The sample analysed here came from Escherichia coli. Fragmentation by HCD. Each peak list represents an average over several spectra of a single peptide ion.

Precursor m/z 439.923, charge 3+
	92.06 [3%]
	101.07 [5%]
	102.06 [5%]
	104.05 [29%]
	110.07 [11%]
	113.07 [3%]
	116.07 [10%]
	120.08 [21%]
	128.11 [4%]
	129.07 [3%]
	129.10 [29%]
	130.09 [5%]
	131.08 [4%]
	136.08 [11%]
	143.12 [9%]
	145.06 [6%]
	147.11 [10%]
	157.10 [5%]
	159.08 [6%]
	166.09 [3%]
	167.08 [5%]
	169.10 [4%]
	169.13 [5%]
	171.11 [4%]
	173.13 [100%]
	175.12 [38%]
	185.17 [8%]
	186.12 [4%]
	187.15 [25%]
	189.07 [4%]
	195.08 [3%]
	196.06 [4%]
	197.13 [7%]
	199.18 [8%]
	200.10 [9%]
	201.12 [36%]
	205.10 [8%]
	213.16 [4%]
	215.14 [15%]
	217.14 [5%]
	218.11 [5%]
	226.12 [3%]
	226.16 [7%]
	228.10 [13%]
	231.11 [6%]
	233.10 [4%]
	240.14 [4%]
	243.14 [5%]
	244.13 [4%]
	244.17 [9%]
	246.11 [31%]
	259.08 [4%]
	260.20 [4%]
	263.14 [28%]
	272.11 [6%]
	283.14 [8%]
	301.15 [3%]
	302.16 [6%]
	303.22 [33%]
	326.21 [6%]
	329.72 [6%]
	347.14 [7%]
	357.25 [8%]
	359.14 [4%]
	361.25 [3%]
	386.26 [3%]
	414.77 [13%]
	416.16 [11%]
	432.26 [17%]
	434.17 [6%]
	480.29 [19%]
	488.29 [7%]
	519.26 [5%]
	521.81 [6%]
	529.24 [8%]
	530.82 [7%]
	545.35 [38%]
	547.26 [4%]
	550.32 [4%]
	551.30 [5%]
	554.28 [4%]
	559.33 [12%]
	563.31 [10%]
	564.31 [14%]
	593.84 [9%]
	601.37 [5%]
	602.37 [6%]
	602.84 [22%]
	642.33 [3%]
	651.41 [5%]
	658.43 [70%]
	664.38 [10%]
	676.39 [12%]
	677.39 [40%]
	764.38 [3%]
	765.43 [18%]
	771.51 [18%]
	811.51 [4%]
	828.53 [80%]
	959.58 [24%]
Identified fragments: 175.12 [y1], 303.22 [y2], 432.26 [y3], 545.35 [y4], 658.43 [y5], 329.72 [y5(2+)], 771.51 [y6], 386.26 [y6(2+)], 828.53 [y7], 414.77 [y7(2+)], 959.58 [y8], 480.29 [y8(2+)], 530.82 [y9(2+)], 559.33 [y10(2+)], 602.84 [y11(2+)], 201.12 [b2], 547.26 [b6], 811.51 [y7-NH3], 521.81 [y9-H2O(2+)], 550.32 [y10-H2O(2+)], 593.84 [y11-H2O(2+)], 240.14 [b3-H2O], 529.24 [b6-H2O], 642.33 [b7-H2O], 173.13 [a2], 519.26 [a6], 131.08 [internal-GT-CO], 143.12 [internal-GI-CO], 145.06 [internal-SG], 159.08 [internal-GT], 171.11 [internal-GI], 189.07 [internal-MG], 205.10 [internal-TM-CO], 215.14 [internal-LE-CO], 228.10 [internal-SGT-H2O], 233.10 [internal-TM], 243.14 [internal-LE], 246.11 [internal-SGT], 302.16 [internal-MGI], 347.14 [internal-GTMG], 102.06 [imm. E], 104.05 [imm. M]
Assignment: ISGTMGILLEKR
How sure: 0.99
Mods: none
Elemental formula: C57H104N16O17S
Intensity explained: 61%
Backbone bonds with an ion: 11 of 11
Source protein: Replicative DNA helicase DnaB (dnaB, P0ACB0)
Organism: Escherichia coli
Residues whose order the peaks leave open: none